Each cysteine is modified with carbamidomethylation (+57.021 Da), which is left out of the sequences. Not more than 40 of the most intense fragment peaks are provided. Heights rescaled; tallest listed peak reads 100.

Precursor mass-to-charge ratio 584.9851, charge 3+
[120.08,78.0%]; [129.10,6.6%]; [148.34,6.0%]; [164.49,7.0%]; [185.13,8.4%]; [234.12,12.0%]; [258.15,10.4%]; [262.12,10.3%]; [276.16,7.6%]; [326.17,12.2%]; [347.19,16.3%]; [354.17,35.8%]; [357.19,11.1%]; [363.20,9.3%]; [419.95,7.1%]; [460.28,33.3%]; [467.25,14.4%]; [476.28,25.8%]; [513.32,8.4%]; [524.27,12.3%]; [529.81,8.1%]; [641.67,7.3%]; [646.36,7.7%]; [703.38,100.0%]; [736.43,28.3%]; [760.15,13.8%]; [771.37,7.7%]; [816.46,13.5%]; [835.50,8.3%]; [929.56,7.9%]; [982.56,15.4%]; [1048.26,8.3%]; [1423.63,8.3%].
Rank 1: NFGNQPIFVFLLSTR, probable
Modified residues: none | Error: -1.4 ppm | Explained intensity: 34% | Source protein: Chromodomain-helicase-DNA-binding protein 1-like (Chd1l, Q9CXF7) | Residues: 402-416 | Protein's organism: Mus musculus | Observed mass: 1751.933 Da
Fragment annotation: F immonium at 120.08; a2 at 234.12; b2 at 262.12; y3 at 363.20; y4 at 476.28; y6 at 736.43; b7 at 771.37; y7 at 835.50; y8 at 982.56

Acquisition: Species sampled: Mus musculus. The sample: strain: E14 embryonic stem cells; material: nuclear extract; genotype: endogenous N-terminal FLAG-HA-tagged Kat6b; treatment: FLAG affinity purification, bait KAT6B; extract: anti-FLAG pull-down eluate, in-gel trypsin digest. Cleavage enzyme: trypsin. Spectra were acquired by HCD fragmentation; the instrument was Orbitrap Fusion Lumos.